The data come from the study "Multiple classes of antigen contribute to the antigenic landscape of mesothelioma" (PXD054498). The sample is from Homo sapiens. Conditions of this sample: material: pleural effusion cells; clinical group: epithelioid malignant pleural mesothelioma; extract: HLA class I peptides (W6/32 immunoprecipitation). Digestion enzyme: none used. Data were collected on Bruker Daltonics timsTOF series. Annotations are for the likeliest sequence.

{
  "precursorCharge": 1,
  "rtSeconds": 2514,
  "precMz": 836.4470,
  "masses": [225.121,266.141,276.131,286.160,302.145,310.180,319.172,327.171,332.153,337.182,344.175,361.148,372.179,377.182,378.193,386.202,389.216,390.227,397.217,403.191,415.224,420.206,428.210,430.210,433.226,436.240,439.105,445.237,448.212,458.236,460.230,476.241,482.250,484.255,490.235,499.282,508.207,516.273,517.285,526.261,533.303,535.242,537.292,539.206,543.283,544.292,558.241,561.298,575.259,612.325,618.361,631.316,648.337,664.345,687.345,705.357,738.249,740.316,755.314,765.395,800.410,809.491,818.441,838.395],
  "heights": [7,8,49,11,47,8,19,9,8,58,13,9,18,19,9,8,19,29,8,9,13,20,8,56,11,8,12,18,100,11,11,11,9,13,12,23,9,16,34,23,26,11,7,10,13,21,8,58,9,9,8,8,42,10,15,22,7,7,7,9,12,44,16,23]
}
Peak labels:
m/z 517.285: y5
m/z 664.345: y6
m/z 765.395: y7
m/z 448.212: b4
m/z 561.298: b5
m/z 648.337: b6
m/z 705.357: b7
m/z 499.282: y5-H2O
m/z 430.210: b4-H2O
m/z 543.283: b5-H2O
m/z 544.292: b5-NH3
m/z 631.316: b6-NH3
m/z 687.345: b7-H2O
m/z 533.303: a5
m/z 818.441: parent-H2O
m/z 377.182: internal-TFQ
m/z 386.202: internal-QISG
m/z 389.216: internal-FQI
m/z 476.241: internal-FQIS
ID: ATFQISGL
Conf.: high, 99%
Competing matches: nothing close
Chemical formula: C38H61N9O12
Calculated monoisotopic mass: 835.4440 Da
Precursor error: -5.1 ppm
Explained intensity: 43%
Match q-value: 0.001
Species: Homo sapiens
Observed mass: 835.440 Da
Order taken from the database: none